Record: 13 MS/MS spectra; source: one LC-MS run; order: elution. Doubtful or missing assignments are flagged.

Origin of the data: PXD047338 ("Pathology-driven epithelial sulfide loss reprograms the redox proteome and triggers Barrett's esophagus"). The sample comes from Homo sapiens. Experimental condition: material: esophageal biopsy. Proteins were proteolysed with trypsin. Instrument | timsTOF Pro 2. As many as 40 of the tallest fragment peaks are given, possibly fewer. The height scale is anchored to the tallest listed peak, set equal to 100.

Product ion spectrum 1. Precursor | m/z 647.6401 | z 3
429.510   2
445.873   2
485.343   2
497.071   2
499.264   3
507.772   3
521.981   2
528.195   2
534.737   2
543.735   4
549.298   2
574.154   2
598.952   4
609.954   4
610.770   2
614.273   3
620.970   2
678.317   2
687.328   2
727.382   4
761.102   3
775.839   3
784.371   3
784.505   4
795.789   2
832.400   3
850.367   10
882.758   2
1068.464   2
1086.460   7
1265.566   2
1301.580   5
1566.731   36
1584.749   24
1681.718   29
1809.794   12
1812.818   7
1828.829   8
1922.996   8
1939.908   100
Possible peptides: none found

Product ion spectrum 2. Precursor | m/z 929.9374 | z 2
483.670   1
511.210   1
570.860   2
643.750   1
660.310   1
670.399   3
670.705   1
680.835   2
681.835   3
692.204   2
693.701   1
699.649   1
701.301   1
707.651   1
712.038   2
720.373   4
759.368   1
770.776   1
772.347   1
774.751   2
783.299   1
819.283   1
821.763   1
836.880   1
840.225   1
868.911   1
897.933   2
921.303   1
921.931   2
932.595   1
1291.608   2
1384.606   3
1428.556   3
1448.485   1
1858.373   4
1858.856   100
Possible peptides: no reliable match

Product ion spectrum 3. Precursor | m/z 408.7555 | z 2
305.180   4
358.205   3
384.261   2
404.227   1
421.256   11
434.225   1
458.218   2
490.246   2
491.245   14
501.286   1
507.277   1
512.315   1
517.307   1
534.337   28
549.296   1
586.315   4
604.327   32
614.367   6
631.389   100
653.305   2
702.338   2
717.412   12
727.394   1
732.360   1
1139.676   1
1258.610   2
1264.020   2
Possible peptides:
* GKPLFVR - fair, 80%
* other - speculative, 20%
Assignments: y3-17 at 404.227; y3 at 421.256; y4-17 at 517.307; y4 at 534.337; y5-17 at 614.367; y5 at 631.389

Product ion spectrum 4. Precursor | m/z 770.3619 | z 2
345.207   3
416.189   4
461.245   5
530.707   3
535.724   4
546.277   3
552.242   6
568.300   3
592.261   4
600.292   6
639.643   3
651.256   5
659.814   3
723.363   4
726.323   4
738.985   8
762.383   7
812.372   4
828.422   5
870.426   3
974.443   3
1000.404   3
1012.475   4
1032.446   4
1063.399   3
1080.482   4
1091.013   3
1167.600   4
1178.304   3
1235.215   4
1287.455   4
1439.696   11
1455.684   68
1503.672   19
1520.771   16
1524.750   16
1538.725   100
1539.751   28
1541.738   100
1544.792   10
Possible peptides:
* DQEPSLSSHVDPTK - speculative, 35%
* other - fair, 65%
Assignments: y3 at 345.207; y8 at 870.426; b10 at 1080.482; y11 at 1167.600

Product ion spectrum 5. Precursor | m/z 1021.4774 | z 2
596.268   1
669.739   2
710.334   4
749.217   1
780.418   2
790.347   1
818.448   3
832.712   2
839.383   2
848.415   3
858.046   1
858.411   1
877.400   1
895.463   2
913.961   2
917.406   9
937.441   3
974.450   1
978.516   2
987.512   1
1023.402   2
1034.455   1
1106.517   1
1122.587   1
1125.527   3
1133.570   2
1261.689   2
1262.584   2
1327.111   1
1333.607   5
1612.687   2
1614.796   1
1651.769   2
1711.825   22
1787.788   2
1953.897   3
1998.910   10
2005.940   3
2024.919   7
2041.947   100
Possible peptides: not identified

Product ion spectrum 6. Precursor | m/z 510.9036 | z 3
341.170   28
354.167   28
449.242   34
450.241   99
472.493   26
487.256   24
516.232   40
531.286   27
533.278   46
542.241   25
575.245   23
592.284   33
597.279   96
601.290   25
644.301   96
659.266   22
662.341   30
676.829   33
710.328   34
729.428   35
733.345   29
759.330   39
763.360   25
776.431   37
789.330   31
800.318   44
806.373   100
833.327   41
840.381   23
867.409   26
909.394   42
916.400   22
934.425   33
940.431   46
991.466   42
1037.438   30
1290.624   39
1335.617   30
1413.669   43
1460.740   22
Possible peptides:
* NSFKDVDQM(ox)FQR - good, 90%
Elemental formula: C65H99N19O22S
Cleavages seen: 5 of 11
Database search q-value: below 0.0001
Protein: Guanylate-binding protein 2 (GBP2, P32456)
Species: Homo sapiens
Assignments: y3 at 450.241; b5-17 at 575.245; b5 at 592.284; y4 at 597.279; b7-17 at 789.330; b7 at 806.373; y6 at 840.381; b8-18 at 916.400; b8 at 934.425; y8-17 at 1037.438

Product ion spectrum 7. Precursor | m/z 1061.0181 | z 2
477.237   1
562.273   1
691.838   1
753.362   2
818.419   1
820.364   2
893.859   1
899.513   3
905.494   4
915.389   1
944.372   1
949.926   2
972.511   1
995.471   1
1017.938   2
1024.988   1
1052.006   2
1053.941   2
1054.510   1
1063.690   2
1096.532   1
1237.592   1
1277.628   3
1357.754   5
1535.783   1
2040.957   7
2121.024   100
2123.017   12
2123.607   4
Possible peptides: unassigned

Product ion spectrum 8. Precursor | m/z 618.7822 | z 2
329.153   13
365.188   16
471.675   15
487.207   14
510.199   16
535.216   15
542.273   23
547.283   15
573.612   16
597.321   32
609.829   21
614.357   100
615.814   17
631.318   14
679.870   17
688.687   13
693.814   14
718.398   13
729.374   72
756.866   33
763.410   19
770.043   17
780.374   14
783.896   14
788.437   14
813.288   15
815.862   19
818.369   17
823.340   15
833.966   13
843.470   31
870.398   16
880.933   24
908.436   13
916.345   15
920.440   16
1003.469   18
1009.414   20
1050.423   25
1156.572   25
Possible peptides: unidentified

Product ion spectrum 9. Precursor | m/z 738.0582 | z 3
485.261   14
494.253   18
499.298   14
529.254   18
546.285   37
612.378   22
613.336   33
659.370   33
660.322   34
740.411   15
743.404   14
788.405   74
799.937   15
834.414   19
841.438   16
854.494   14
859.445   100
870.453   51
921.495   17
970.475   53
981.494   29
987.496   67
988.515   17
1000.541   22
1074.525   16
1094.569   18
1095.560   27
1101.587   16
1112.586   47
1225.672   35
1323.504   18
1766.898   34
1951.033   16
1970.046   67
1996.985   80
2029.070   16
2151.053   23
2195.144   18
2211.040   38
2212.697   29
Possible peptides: unassigned

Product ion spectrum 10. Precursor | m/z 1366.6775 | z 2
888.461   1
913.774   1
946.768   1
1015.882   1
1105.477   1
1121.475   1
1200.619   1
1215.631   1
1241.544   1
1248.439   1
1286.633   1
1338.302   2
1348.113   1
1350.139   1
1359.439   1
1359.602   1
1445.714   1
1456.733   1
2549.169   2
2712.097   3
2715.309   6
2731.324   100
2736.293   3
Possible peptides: not identified

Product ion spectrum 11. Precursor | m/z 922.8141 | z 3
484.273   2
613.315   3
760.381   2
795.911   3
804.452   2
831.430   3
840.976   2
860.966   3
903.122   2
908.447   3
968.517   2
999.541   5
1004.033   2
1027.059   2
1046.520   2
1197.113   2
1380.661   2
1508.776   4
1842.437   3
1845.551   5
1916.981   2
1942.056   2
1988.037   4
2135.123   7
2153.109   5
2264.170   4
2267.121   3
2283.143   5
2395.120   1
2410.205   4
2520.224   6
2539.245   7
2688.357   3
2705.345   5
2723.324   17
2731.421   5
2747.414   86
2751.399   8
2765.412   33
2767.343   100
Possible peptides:
* QEILQEFTLHDHVREEAQKFLR - tentative, 40%
* other - tentative, 60%
Assignments: b4 at 484.273; b13^2 at 795.911; y18 at 2283.143

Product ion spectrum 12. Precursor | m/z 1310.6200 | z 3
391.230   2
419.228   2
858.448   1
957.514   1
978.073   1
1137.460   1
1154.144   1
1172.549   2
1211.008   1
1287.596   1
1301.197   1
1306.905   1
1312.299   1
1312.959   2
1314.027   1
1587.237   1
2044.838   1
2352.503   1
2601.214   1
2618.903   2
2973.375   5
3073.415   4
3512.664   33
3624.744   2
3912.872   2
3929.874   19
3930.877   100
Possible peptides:
* AAYIPGWVVNGEIEANPPRPEIDEDTQTTLEDFSR - tentative, 60%
* other - tentative, 40%
Assignments: a4 at 391.230; b4 at 419.228; b8 at 858.448; b9 at 957.514; y26 at 2973.375; y32 at 3624.744; prec at 3929.874

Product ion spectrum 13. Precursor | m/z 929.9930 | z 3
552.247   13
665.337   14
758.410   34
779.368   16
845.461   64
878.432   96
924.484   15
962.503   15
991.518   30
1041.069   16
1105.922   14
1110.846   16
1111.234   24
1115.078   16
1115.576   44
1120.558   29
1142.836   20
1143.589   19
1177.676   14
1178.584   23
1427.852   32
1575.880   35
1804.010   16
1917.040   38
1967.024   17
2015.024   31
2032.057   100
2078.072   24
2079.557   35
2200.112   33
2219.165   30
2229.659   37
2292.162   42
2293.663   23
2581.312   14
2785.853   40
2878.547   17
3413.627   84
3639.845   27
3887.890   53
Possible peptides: no confident match